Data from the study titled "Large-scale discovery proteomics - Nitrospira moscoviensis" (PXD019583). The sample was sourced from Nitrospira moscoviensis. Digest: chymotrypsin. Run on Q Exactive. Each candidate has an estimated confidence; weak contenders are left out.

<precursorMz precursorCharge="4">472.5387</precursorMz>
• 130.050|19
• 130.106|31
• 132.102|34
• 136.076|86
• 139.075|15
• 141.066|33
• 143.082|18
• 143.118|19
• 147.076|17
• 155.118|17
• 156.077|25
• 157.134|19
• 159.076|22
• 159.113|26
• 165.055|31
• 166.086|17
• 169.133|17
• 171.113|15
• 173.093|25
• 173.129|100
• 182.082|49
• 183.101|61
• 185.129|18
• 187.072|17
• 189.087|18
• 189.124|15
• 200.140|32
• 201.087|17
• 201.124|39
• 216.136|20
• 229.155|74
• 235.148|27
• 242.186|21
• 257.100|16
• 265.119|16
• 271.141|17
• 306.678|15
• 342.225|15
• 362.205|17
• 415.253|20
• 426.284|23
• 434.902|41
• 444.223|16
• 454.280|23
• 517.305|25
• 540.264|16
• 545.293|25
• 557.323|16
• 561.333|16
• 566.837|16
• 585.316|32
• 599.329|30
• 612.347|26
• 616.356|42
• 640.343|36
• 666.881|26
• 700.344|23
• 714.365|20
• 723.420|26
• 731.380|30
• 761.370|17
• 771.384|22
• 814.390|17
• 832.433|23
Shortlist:
* IKTVIAEVSKKEAKAKGS	0.90
Modified residues: none | Molecular formula: C83H151N23O26 | Calculated mass: 1886.1201 Da | Error: +3.0 ppm | Intensity explained: 10% | Backbone bonds with an ion: 7 of 17 | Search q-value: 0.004 | Source protein: Large ribosomal subunit protein uL29 (rpmC, A0A0K2GAK8) | Observed mass: 1886.126 Da | Cleavage: one end was not made by the enzyme | Residues the ladder does not order: I1-K2, T3-V4, A6-E7, S9-E12, A13-K14, A15-S18
Peak labels:
• 130.050|19 [none]
• 130.106|31 [none]
• 132.102|34 [none]
• 136.076|86 [none]
• 139.075|15 [none]
• 141.066|33 [none]
• 143.082|18 [none]
• 143.118|19 [none]
• 147.076|17 [none]
• 155.118|17 [none]
• 156.077|25 [none]
• 157.134|19 [none]
• 159.076|22 [none]
• 159.113|26 [none]
• 165.055|31 [none]
• 166.086|17 [none]
• 169.133|17 [none]
• 171.113|15 [none]
• 173.093|25 [y4-NH3 2+]
• 173.129|100 [none]
• 182.082|49 [none]
• 183.101|61 [none]
• 185.129|18 [none]
• 187.072|17 [none]
• 189.087|18 [none]
• 189.124|15 [none]
• 200.140|32 [none]
• 201.087|17 [none]
• 201.124|39 [none]
• 216.136|20 [none]
• 229.155|74 [none]
• 235.148|27 [none]
• 242.186|21 [b2]
• 257.100|16 [none]
• 265.119|16 [none]
• 271.141|17 [none]
• 306.678|15 [none]
• 342.225|15 [none]
• 362.205|17 [y4]
• 415.253|20 [none]
• 426.284|23 [none]
• 434.902|41 [none]
• 444.223|16 [none]
• 454.280|23 [none]
• 517.305|25 [y10 2+]
• 540.264|16 [none]
• 545.293|25 [none]
• 557.323|16 [none]
• 561.333|16 [y6]
• 566.837|16 [y11 2+]
• 585.316|32 [none]
• 599.329|30 [none]
• 612.347|26 [none]
• 616.356|42 [none]
• 640.343|36 [none]
• 666.881|26 [y13 2+]
• 700.344|23 [none]
• 714.365|20 [none]
• 723.420|26 [y14 2+]
• 731.380|30 [none]
• 761.370|17 [none]
• 771.384|22 [none]
• 814.390|17 [none]
• 832.433|23 [none]